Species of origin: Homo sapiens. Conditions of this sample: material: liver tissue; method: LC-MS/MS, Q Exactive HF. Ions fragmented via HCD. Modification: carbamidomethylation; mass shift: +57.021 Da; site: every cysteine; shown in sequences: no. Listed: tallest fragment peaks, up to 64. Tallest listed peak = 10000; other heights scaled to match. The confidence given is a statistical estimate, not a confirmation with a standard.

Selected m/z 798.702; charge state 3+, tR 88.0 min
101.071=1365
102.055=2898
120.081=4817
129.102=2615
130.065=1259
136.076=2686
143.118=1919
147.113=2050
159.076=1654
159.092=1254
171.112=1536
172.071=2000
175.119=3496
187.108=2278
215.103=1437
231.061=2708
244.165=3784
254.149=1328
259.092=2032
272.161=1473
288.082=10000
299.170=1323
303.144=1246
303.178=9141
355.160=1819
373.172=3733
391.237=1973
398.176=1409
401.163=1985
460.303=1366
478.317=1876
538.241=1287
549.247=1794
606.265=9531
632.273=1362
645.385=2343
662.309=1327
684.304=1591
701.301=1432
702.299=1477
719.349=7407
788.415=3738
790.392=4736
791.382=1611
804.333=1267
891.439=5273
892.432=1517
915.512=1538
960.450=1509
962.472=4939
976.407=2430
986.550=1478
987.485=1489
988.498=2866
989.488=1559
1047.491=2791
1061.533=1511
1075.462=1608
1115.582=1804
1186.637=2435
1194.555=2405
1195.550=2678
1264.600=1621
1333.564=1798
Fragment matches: y1 +R = 175.12 | y2 +Q = 303.18 | y4 +MD = 549.25 | y5 +G = 606.27 | y6 +I = 719.35 | y7 +A = 790.39 | y8 +T = 891.44 | y9 +A = 962.47 | y10 +V = 1061.53 | b2 +SA = 159.08 | b3 +L = 272.16 | b6 +CEA = 632.27 | b10 = 976.41 | b11 +V = 1075.46 | b13 +EE = 1333.56 | b3-H2O = 254.15 | a3 = 244.17 | Q immonium = 101.07 | E immonium = 102.06
Candidate sequences:
#1 SALCEATGADVEEVATAIGMDQR | 99%
Modified residues: only the fixed ones
Elemental formula: C96H160N28O39S2
Theoretical neutral mass: 2393.0839 Da
Matched intensity: 41%
From protein: UDP-glucose 6-dehydrogenase (UGDH, O60701)
Measured neutral mass: 2393.084 Da